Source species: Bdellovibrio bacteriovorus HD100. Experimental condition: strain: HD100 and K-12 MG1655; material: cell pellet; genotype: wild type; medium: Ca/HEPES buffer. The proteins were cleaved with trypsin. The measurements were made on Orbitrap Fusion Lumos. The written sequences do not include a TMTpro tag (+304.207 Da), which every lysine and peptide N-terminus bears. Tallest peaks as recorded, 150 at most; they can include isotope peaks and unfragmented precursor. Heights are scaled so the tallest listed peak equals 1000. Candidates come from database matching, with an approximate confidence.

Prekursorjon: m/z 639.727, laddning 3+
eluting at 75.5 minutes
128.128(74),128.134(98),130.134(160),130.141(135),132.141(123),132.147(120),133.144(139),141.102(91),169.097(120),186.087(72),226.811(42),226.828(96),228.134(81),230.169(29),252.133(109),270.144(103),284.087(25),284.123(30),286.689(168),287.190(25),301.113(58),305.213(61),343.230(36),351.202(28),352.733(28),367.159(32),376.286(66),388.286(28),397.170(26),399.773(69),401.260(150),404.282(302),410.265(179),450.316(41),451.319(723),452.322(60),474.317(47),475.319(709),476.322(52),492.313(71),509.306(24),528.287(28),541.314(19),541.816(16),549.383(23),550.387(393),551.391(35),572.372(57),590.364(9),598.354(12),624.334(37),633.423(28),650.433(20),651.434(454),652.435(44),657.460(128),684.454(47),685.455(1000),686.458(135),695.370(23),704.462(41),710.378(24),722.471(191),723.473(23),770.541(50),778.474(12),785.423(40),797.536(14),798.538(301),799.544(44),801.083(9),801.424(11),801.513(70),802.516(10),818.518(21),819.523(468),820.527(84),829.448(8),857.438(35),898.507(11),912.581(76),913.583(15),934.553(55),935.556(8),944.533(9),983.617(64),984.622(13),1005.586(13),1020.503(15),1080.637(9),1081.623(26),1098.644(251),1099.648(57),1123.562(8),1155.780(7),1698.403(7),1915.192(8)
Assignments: [(451.319, "y1"), (550.387, "y2"), (651.434, "y3"), (722.471, "y4"), (819.523, "y5"), (410.265, "y5(2+)"), (934.553, "y6"), (1005.586, "y7"), (404.282, "b1"), (475.319, "b2"), (572.372, "b3"), (685.455, "b4"), (798.538, "b5"), (912.581, "b6"), (983.617, "b7"), (1098.644, "b8"), (633.423, "y3-H2O"), (704.462, "y4-H2O"), (352.733, "y4-H2O(2+)"), (801.513, "y5-H2O"), (401.260, "y5-H2O(2+)"), (1080.637, "b8-H2O"), (1081.623, "b8-NH3"), (376.286, "a1"), (657.460, "a4"), (770.541, "a5"), (141.102, "AP-CO internal"), (169.097, "AP internal"), (186.087, "NA internal"), (228.134, "LN internal"), (252.133, "PAT-H2O internal"), (270.144, "PAT internal"), (284.123, "ADP internal"), (301.113, "NAD internal"), (509.306, "PLLNA internal"), (624.334, "PLLNAD internal"), (305.213, "intact tag"), (128.128, "reporter ion"), (128.134, "reporter ion"), (130.134, "reporter ion"), (130.141, "reporter ion"), (132.141, "reporter ion"), (132.147, "reporter ion"), (133.144, "reporter ion"), (452.322, "y1 isotope"), (476.322, "b2 isotope"), (551.391, "y2 isotope"), (652.435, "y3 isotope"), (686.458, "b4 isotope"), (723.473, "y4 isotope"), (799.544, "b5 isotope"), (802.516, "y5-H2O isotope"), (820.527, "y5 isotope"), (913.583, "b6 isotope"), (935.556, "y6 isotope"), (984.622, "b7 isotope"), (1099.648, "b8 isotope")]
Possible peptides:
- VAPLLNADPATVK 99%
PTMs: only the fixed ones | Chemical formula: C75[13C]14H151N17[15N]4O24 | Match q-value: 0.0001 | Protein's organism: Bdellovibrio bacteriovorus | Precursor neutral mass: 1916.159 Da | Order not shown by the fragments: none
Probable second peptide in the scan: QYGGFYLGSIGGPAAR [z=3] - y6 528.287, b4 710.378, y9 785.423, y10 898.507, b6 1020.503